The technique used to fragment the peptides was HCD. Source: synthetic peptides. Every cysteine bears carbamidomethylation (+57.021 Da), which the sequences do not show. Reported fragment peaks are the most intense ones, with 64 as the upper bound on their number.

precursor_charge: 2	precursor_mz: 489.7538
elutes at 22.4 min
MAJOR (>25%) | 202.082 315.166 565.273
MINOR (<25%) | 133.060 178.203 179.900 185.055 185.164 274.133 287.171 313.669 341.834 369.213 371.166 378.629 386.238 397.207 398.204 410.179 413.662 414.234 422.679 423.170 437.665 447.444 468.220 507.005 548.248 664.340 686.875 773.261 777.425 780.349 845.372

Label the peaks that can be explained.
| m/z | ion |
|---|---|
| 133.060 | y1+ |
| 185.055 | b2-NH3+ |
| 202.082 | b2+ |
| 274.133 | y5-H2O++ |
| 287.171 | a3+ |
| 315.166 | b3+ |
| 371.166 | y3+ |
| 386.238 | a4+ |
| 397.207 | b4-NH3+ |
| 414.234 | b4+ |
| 468.220 | y4+ |
| 548.248 | y5-NH3+ |
| 565.273 | y5+ |
| 664.340 | y6+ |
| 777.425 | y7+ |

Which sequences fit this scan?
SNLVPPHTN
Certainty: 0.99

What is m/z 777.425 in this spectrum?
The peak at m/z 777.425 is y7+: the last 7 residues (LVPPHTN), charge 1+.

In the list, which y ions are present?
y1, y3, y4, y5, y6 and y7.

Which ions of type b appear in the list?
b2, b3 and b4.